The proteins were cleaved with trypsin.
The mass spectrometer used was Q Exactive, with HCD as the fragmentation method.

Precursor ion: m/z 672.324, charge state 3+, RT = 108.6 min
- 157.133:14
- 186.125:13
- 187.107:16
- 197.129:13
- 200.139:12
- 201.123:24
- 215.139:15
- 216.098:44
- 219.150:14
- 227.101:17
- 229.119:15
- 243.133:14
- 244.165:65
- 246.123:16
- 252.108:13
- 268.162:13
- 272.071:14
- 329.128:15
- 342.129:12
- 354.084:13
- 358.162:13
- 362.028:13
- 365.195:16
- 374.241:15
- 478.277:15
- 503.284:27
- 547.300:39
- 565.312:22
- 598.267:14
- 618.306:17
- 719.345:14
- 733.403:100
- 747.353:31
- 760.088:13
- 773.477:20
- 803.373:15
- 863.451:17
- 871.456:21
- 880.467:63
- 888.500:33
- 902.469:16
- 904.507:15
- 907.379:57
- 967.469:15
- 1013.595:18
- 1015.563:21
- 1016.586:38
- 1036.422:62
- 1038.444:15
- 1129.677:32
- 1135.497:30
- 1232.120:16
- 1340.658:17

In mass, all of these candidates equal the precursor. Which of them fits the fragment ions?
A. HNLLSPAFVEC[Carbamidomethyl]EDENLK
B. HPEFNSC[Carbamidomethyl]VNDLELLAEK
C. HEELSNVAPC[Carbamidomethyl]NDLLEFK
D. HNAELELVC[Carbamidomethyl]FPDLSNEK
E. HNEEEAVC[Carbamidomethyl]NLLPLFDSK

A, i.e. HNLLSPAFVEC[Carbamidomethyl]EDENLK.

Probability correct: 99%
Interpreted peaks:
201.123 int(LS)
229.119 int(VE)
252.108 b(2)
365.195 b(3)
374.241 y(3)
478.277 b(4)
503.284 y(4)
547.300 b(5)-H2O
565.312 b(5)
618.306 y(5)
733.403 b(7)
747.353 y(6)
863.451 b(8)-NH3
880.467 b(8)
907.379 y(7)
1036.422 y(8)
1135.497 y(9)